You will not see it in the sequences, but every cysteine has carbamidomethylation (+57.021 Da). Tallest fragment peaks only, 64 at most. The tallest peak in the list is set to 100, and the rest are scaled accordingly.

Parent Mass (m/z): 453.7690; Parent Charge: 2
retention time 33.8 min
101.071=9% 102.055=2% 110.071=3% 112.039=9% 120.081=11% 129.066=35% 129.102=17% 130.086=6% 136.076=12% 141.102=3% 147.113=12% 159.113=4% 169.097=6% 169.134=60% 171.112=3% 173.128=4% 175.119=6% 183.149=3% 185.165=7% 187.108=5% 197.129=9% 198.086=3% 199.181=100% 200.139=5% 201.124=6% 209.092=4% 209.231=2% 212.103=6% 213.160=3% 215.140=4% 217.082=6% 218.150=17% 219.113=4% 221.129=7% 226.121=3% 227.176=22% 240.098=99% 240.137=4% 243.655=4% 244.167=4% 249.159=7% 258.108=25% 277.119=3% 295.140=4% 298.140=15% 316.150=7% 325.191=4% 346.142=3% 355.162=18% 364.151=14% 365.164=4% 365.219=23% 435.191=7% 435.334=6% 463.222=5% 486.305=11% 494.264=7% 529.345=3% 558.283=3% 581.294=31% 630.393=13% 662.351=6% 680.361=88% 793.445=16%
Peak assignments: 102.055 -> imm E, 120.081 -> imm F, 129.102 -> y1-H2O+, 130.086 -> y1-NH3+, 147.113 -> y1+, 159.113 -> internal VS-CO, 169.097 -> internal VS-H2O, 185.165 -> internal IV-CO, 187.108 -> internal VS, 199.181 -> a2+, 200.139 -> y2-H2O+, 201.124 -> y2-NH3+, 213.160 -> internal IV, 217.082 -> internal SE, 218.150 -> y2+, 219.113 -> internal FA, 227.176 -> b2+, 277.119 -> internal EF, 298.140 -> internal VSE-H2O, 316.150 -> internal VSE, 346.142 -> internal SEF-H2O, 364.151 -> internal SEF, 365.219 -> y3+, 435.191 -> internal SEFA, 463.222 -> internal VSEF, 494.264 -> y4+, 581.294 -> y5+, 662.351 -> y6-H2O+, 680.361 -> y6+, 793.445 -> y7+
Assignment: LIVSEFAK - 99%
Modifications: none
Monoisotopic mass: 905.5222 Da
Cleavages seen: 7 of 7
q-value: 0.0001
Protein: Conserved oligomeric Golgi complex subunit 4 (COG4, Q06096)
Position in protein: 167-174
Protein's organism: Saccharomyces cerevisiae
Neutral mass: 905.523 Da

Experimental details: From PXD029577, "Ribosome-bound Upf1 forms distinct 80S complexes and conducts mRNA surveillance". Species sampled: Saccharomyces cerevisiae. The study asks when and how the nonsense-mediated mRNA decay factors Upf1, Upf2 and Upf3 associate with ribosomes in yeast. FLAG-tagged wild-type and mutant Upf proteins were immunopurified with their bound ribosomes, and the input and immunopurified ribosome fractions were analysed by mass spectrometry. Biological triplicates of each strain were measured in technical triplicate. Recorded for this sample: method: Orbitrap Fusion Lumos, C-terminal FLAG tag dataset. Proteins were cut into peptides with trypsin.